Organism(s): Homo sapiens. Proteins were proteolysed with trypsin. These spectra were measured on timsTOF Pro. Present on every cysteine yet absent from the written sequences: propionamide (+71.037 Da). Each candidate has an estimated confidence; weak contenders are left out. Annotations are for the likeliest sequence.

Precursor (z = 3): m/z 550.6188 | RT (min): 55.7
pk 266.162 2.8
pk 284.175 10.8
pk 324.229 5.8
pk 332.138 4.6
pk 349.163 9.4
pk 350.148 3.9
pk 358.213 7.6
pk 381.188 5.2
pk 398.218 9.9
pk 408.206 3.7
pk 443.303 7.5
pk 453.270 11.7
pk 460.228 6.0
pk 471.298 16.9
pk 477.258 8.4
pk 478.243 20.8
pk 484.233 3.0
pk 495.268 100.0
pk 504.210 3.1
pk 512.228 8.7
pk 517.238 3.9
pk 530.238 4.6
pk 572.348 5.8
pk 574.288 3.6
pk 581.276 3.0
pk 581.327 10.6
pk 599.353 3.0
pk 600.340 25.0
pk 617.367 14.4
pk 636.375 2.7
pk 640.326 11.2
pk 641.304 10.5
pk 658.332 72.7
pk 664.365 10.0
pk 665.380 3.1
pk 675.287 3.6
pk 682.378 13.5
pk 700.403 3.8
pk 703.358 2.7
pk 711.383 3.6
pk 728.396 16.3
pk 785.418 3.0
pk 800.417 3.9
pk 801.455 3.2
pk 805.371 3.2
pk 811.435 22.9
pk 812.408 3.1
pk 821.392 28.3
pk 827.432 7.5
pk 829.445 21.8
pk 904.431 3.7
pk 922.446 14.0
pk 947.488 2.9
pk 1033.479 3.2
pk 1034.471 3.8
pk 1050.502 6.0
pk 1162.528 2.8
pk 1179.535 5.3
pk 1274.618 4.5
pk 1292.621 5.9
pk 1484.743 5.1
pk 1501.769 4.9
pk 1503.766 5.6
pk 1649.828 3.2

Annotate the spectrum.
284.175 is y2 +HK; 398.218 is y3 +N; 495.268 is y4 +P; 658.332 is y5 +Y; 821.392 is y6 +Y; 922.446 is y7 +T; 1050.502 is y8 +Q; 1179.535 is y9 +E; 1292.621 is y10 +I; 703.358 is y11^2 +L; 358.213 is b3 +FPL; 471.298 is b4 +I; 600.340 is b5 +E; 728.396 is b6 +Q; 829.445 is b7 +T; 266.162 is y2-H2O; 381.188 is y3-NH3; 477.258 is y4-H2O; 478.243 is y4-NH3; 641.304 is y5-NH3; 904.431 is y7-H2O; 1033.479 is y8-NH3; 517.238 is y8-NH3^2; 1162.528 is y9-NH3; 581.276 is y9-H2O^2; 1274.618 is y10-H2O; 1484.743 is y12-H2O; 711.383 is b6-NH3; 811.435 is b7-H2O; 812.408 is b7-NH3; 443.303 is a4; 572.348 is a5; 700.403 is a6; 801.455 is a7; 1649.828 is prec; 324.229 is int(PLI); 349.163 is int(PNH); 453.270 is int(PLIE); 512.228 is int(YPNH); 581.327 is int(PLIEQ); 682.378 is int(PLIEQT)

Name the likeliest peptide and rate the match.
FPLIEQTYYPNHK - 95%

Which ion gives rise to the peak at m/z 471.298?
The ion b4 gives the peak at m/z 471.298; it corresponds to the first 4 residues (FPLI), charge 1+.

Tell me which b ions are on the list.
b3, b4, b5, b6 and b7.